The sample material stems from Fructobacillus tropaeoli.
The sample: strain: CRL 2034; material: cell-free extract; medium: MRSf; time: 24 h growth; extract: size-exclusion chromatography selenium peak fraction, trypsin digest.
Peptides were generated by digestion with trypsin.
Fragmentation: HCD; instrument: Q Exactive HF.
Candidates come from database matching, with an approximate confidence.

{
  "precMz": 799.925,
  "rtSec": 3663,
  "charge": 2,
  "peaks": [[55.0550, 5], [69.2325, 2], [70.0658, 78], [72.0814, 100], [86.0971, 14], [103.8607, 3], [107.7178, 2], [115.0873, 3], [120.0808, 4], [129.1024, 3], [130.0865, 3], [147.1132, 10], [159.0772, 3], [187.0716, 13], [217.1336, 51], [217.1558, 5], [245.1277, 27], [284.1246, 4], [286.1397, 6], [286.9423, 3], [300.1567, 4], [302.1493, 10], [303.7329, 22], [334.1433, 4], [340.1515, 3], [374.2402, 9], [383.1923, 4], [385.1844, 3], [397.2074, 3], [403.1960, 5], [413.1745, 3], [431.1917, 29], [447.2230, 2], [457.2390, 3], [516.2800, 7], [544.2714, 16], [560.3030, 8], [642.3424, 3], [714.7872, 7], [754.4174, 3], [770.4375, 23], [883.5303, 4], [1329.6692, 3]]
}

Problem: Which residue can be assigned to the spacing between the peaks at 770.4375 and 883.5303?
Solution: The residue matching the gap of 113.0928 is leucine or isoleucine (L/I), residue mass 113.0841.

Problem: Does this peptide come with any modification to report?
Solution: None.

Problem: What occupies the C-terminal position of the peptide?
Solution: Lysine, symbol K.

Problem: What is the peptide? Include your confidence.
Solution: ADVPFGELPLGENLK (confidence 0.99)

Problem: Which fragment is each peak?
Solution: imm(P) at 70.0658; imm(V) at 72.0814; imm(L/I) at 86.0971; imm(F) at 120.0808; y1-H2O at 129.1024; y1-NH3 at 130.0865; y1 at 147.1132; a2 at 159.0772; b2 at 187.0716; internal PF-CO at 217.1336; internal PF at 245.1277; b3 at 286.1397; internal GEL at 300.1567; internal PFG at 302.1493; y3 at 374.2402; b4 at 383.1923; internal GELP at 397.2074; internal PFGE at 431.1917; internal FGEL at 447.2230; y5 at 560.3030; y7 at 770.4375; y8 at 883.5303

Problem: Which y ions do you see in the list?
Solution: y1, y3, y5, y7 and y8.

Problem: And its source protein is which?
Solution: 2,3-bisphosphoglycerate-dependent phosphoglycerate mutase (gpmA, A0A3F3HHC1), residues 146 to 160.

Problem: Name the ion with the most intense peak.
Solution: Ion: imm(V). m/z: 72.0814. Corresponds to the immonium ion of valine.